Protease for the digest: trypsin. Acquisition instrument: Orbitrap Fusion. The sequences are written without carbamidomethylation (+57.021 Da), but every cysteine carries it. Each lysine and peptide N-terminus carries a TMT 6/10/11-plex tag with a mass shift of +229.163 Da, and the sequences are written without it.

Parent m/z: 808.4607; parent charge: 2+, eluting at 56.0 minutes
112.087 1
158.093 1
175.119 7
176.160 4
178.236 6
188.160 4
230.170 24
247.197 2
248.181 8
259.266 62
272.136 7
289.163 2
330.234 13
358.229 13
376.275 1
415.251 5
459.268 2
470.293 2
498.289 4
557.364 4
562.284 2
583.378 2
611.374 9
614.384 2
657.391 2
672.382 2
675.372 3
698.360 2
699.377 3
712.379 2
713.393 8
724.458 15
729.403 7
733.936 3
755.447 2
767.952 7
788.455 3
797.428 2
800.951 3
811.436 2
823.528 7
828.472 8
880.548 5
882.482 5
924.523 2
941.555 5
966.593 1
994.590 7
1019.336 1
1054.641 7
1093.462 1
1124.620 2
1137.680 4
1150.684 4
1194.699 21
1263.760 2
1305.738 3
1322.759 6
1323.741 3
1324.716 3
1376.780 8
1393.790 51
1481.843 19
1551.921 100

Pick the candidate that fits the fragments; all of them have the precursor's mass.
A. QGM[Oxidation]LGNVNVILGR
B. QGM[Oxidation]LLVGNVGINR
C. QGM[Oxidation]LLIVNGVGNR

B; QGM[Oxidation]LLVGNVGINR.

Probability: 99%
Assigned peaks: 230.17 is intact tag; 1194.70 is y12-64; 724.46 is b5-64; 330.23 is a1; 358.23 is b1; 611.37 is b4-64; 828.47 is y8; 175.12 is y1; 1054.64 is y10; 823.53 is b6-64; 272.14 is y2-17; 729.40 is y7; 994.59 is b8-64; 941.56 is y9; 415.25 is b2; 880.55 is b7-64; 1137.68 is y11-64; 498.29 is b3-64; 1150.68 is b10-64; 788.46 is b5; 675.37 is b4; 459.27 is y4; 562.28 is b3; 672.38 is y6; 924.52 is y9-17; 1263.76 is b11-64; 289.16 is y2; 712.38 is y7-17; 112.09 is imm. R-17; 158.09 is y1-17